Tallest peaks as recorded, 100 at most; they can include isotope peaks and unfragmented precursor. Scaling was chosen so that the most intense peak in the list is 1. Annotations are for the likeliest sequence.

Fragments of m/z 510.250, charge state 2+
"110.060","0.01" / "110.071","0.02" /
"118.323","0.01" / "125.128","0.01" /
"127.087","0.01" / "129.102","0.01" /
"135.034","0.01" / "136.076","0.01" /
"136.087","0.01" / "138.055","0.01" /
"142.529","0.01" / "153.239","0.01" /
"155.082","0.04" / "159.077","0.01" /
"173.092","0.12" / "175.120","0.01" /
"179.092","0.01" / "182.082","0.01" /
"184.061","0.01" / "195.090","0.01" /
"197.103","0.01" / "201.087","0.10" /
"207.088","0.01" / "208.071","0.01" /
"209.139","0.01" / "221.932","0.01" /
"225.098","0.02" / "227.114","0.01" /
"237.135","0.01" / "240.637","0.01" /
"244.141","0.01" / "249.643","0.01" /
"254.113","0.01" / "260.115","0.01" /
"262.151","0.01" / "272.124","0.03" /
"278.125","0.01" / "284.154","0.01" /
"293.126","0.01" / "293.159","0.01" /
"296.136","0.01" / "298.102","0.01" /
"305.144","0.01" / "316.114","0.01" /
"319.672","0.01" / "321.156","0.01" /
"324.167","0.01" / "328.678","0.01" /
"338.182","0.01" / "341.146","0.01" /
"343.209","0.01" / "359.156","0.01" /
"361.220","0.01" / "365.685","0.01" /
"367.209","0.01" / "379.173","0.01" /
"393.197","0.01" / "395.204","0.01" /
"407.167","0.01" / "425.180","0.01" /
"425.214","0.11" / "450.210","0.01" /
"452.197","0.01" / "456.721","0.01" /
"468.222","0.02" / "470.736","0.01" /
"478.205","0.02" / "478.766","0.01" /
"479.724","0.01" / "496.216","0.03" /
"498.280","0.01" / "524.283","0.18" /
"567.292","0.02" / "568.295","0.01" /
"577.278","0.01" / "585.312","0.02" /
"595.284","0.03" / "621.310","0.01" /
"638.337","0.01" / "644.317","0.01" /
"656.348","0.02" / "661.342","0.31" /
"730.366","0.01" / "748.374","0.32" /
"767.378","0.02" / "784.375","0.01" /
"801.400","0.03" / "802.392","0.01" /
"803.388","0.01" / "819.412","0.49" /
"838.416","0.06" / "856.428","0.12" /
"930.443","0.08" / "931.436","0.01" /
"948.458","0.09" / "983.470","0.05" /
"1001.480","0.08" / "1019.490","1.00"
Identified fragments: [(182.08, "y1"), (338.18, "y2"), (425.21, "y3"), (524.28, "y4"), (661.34, "y5"), (748.37, "y6"), (819.41, "y7"), (948.46, "y8"), (201.09, "b2"), (272.12, "b3"), (359.16, "b4"), (496.22, "b5"), (595.28, "b6"), (838.42, "b8"), (321.16, "y2-NH3"), (644.32, "y5-NH3"), (730.37, "y6-H2O"), (365.69, "y6-H2O++"), (801.40, "y7-H2O"), (802.39, "y7-NH3"), (930.44, "y8-H2O"), (254.11, "b3-H2O"), (341.15, "b4-H2O"), (478.21, "b5-H2O"), (577.28, "b6-H2O"), (173.09, "a2"), (468.22, "a5"), (567.29, "a6"), (1019.49, "prec"), (159.08, "int AS"), (197.10, "int SH-CO"), (207.09, "int SH-H2O"), (209.14, "int HV-CO"), (225.10, "int SH"), (237.14, "int HV"), (244.14, "int SR"), (278.13, "int ASH-H2O"), (296.14, "int ASH"), (324.17, "int SHV"), (343.21, "int VSR"), (395.20, "int ASHV"), (425.18, "int EASH"), (110.07, "imm. H"), (136.08, "imm. Y"), (568.30, "a6 isotope")]
Peptide: AEASHVSRY (prob. 99%)
Chemical formula: C43H66N14O15
Matched intensity: 86%
Neutral mass: 1018.485 Da
Order not shown by the fragments: none

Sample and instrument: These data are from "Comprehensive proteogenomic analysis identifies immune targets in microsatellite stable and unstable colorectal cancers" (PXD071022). Species: Homo sapiens. The workflow contained no protease digestion step. Data acquired on Orbitrap Ascend.